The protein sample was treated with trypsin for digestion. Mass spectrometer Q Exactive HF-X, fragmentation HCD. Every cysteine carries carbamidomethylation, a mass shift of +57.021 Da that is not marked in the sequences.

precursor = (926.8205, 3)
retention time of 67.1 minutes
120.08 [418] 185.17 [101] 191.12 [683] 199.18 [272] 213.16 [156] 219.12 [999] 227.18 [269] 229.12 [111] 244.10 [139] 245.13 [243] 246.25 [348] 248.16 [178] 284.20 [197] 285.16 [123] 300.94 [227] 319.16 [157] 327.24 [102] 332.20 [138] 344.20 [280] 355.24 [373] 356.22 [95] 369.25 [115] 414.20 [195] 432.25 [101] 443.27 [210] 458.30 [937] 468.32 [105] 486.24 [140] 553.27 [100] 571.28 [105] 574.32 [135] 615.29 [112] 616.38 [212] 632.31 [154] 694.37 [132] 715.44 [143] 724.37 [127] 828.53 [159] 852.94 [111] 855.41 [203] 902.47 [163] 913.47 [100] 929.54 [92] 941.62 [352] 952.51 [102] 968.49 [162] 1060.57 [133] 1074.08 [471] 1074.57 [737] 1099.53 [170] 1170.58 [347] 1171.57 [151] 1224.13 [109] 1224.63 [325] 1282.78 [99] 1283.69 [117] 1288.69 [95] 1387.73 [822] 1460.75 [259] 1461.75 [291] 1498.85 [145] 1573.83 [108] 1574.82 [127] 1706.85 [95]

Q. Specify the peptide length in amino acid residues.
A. The peptide has 25 residues.

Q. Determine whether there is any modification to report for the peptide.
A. No modifications to list.

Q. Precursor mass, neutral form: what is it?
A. 2777.440 Da, where the mass equals 3 times (m/z − 1.00728).

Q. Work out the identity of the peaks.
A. y2 +TK (248.16); y4 +PL (458.30); y8 (929.54); y9 +M (1060.57); y11 +DI (1288.69); y13 +GD (1460.75); y14 +L (1573.83); y15 2+ +M (852.94); y16 2+ +V (902.47); y19 2+ +PFV (1074.08); y22 2+ +GNE (1224.13); b2 +AF (219.12); b3 +I (332.20); b6 +GNE (632.31); b10 (1074.57); b5-NH3 (486.24); b6-NH3 (615.29); a2 (191.12); int NE (244.10); int PF (245.13); int IGN (285.16); int PFV (344.20); int IGNE (414.20); int VVML (443.27); int PFVVM (574.32); immonium F (120.08); y13 13C (1461.75); y14 13C (1574.82)

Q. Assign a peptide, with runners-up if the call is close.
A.
- AFIGNEPFVVMLGDDIMEDKVPLTK - 0.99
Probably mixed in: EVVNEIAMLMAYEVSR (2+), giving b2 (229.12); b5 (571.28); y6 (724.37); y7 (855.41); y8 (968.49); y9 (1099.53); y10 (1170.58)